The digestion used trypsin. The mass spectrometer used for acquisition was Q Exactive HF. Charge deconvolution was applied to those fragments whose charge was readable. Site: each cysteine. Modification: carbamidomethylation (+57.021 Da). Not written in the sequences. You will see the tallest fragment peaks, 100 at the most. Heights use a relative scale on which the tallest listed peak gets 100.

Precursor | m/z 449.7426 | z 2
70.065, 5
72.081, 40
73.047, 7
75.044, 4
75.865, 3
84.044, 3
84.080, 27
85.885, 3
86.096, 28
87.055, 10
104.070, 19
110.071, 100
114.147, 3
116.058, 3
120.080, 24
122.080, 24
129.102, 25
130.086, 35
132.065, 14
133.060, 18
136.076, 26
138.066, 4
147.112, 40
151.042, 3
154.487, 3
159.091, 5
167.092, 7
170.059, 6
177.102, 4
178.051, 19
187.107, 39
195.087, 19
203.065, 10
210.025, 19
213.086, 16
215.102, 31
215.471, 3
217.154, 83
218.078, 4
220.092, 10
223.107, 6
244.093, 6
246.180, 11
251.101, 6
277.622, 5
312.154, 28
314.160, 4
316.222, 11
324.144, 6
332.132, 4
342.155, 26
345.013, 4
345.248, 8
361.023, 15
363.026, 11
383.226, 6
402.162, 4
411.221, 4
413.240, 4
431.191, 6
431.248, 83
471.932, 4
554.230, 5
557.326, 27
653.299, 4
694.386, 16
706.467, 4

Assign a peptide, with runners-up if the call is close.
FGHPDVVK (0.95)

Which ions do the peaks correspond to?
- 70.065: Imm-P
- 72.081: Imm-V
- 84.080: Imm-K-NH3
- 110.071: Imm-H
- 120.080: Imm-F
- 129.102: y1-H2O
- 130.086: y1-NH3
- 147.112: y1
- 177.102: a2
- 246.180: y2
- 277.622: b5 2+
- 312.154: internal PDV
- 314.160: a3
- 324.144: b3-H2O
- 342.155: b3
- 345.248: y3
- 411.221: internal PDVV
- 554.230: b5
- 557.326: y5
- 653.299: b6
- 694.386: y6

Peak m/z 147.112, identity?
Identity of m/z 147.112: y1 - the last residue (K), charge 1+.

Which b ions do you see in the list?
b3, b5 and b6.

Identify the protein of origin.
Espin (Espn, Q9ET47), residues 114 to 121.

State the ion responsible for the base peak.
It is Imm-H at m/z 110.071: the immonium ion of histidine.